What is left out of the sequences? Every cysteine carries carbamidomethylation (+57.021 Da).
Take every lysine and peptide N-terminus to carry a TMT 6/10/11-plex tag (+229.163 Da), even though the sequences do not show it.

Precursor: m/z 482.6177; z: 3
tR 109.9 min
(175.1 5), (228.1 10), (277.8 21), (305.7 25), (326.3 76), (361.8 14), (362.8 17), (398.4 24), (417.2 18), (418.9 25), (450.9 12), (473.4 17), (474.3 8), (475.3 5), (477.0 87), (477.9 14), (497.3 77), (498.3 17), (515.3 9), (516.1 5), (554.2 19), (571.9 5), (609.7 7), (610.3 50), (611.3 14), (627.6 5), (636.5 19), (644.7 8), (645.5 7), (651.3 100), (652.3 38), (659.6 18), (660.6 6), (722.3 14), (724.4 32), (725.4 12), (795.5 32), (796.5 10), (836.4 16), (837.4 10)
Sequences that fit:
1. GPLINAPHLER: 0.99
Precursor neutral mass: 1444.831 Da
Peptide ends: one end was not made by the enzyme
Residues whose order the peaks leave open: G1-L3, L9-E10
Fragment annotation:
175.1  y1
277.8  y4++
305.7  b4++
326.3  y5++
361.8  y6++
362.8  b5++
398.4  b6++
417.2  y3
418.9  y7++
497.3  b3
498.3  b3 13C
515.3  b8++
554.2  y4
610.3  b4
611.3  b4 13C
636.5  b10++
651.3  y5
652.3  y5 13C
722.3  y6
724.4  b5
725.4  b5 13C
795.5  b6
796.5  b6 13C
836.4  y7
837.4  y7 13C

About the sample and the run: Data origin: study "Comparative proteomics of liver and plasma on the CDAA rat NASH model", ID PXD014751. Sample from Rattus norvegicus. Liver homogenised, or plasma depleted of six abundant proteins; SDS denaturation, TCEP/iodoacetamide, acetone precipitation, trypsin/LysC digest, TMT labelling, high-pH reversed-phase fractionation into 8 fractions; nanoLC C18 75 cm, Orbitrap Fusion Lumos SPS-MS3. Sample conditions: strain: Han Wistar (RjHan:WI); time: 12 weeks on diet; diet: CDAA and CSAA animals mixed in one TMT plex. Proteolysis was carried out with trypsin. MS2 spectra: CID, acquired on Orbitrap Fusion Lumos. Low-resolution MS/MS; allow 0.5 m/z on fragment masses.